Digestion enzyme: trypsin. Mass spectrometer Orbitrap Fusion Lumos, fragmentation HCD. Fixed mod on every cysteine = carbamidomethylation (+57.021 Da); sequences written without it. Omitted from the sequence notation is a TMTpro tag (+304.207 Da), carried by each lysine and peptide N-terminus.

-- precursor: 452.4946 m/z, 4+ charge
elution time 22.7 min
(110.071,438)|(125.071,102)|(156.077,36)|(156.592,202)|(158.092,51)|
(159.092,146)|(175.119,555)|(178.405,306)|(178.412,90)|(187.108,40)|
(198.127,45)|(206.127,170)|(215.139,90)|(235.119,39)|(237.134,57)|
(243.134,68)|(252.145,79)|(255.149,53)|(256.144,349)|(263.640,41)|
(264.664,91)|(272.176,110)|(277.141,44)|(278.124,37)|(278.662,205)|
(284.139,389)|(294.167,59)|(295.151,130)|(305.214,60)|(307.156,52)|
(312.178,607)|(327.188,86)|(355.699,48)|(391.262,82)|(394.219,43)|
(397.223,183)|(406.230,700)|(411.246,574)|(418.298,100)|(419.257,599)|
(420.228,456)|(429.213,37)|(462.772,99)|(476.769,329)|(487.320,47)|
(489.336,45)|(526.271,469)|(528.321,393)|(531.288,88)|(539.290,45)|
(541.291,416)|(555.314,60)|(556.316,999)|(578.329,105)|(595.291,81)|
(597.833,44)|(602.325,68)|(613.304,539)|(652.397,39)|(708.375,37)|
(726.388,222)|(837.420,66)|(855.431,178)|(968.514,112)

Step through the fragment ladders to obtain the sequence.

Precursor (4+) at m/z 452.4946: neutral mass 1805.949 Da.

The y series is read from the C-terminus and starts from water plus a proton (19.018):
y1 175.119: +156.101 = R
y2 312.178: +137.059 = H
y3 411.246: +99.068 = V
y4 526.271: +115.025 = D
y5 613.304: +87.033 = S
y6 726.388: +113.084 = L/I
y7 855.431: +129.043 = E
y8 968.514: +113.083 = L/I
Beyond the last y ion, up to the whole peptide (MH+): 838.44 = an unread stretch

b series read N-terminus first; origin at a proton (1.007):
b1 419.257: +418.250 = N with the terminal +304.21
b2 556.316: +137.059 = H

The complement of y 968.514 lies 283.13 from b 556.316: a mass that would fit P + W

The steps fix NH<gap 283.13>LELSDVHR, where a mass stands for residues that they leave open. I and L are not distinguished.

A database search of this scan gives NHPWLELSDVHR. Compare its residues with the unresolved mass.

283.13 Da is PW, whose residues add up to 283.132.
Whole peptide: calculated 1805.950 Da, measured 1805.949.

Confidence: 99%
Labelled peaks:
| m/z | ion |
|---|---|
| 110.071 | immonium H |
| 156.592 | y2++ |
| 158.092 | y1-NH3 |
| 159.092 | immonium W |
| 175.119 | y1 |
| 206.127 | y3++ |
| 215.139 | int. LE-CO |
| 235.119 | int. HP |
| 237.134 | int. VH |
| 243.134 | int. LE |
| 256.144 | int. PW-CO |
| 263.640 | y4++ |
| 278.662 | b2++ |
| 284.139 | int. PW |
| 294.167 | y2-H2O |
| 295.151 | y2-NH3 |
| 305.214 | cleaved tag |
| 307.156 | y5++ |
| 312.178 | y2 |
| 327.188 | b3++ |
| 391.262 | a1 |
| 394.219 | y3-NH3 |
| 397.223 | int. PWL |
| 411.246 | y3 |
| 419.257 | b1 |
| 420.228 | b4++ |
| 429.213 | int. WLE |
| 476.769 | b5++ |
| 526.271 | y4 |
| 528.321 | a2 |
| 539.290 | b2-NH3 |
| 541.291 | b6++ |
| 556.316 | b2 |
| 595.291 | y5-H2O |
| 597.833 | b7++ |
| 613.304 | y5 |
| 708.375 | y6-H2O |
| 726.388 | y6 |
| 837.420 | y7-H2O |
| 855.431 | y7 |
| 968.514 | y8 |